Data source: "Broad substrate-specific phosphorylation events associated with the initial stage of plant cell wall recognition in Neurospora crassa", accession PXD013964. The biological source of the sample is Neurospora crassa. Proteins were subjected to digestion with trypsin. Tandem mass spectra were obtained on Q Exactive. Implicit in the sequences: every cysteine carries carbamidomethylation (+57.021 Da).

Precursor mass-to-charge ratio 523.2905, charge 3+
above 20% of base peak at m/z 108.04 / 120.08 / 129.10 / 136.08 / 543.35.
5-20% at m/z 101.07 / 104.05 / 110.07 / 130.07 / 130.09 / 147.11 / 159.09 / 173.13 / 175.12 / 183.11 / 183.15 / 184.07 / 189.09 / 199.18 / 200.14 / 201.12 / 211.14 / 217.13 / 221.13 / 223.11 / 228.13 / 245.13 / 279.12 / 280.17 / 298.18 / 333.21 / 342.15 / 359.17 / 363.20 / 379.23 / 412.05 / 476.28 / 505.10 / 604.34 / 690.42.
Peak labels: 147.11 is y1, 333.21 is y3, 543.35 is y5, 690.42 is y6, 228.13 is b2, 359.17 is b3, 129.10 is y1-H2O, 130.09 is y1-NH3, 342.15 is b3-NH3, 101.07 is a1, 200.14 is a2, 280.17 is int(PLS-H2O), 298.18 is int(PLS), 104.05 is Imm-M, 120.08 is Imm-F
Match: QVMLFSATFPLSVK
P(correct): 0.90
Close rivals: none in contention
Calculated mass: 1566.8480 Da
Bond coverage: 6 of 13
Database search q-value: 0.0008
Organism: Neurospora crassa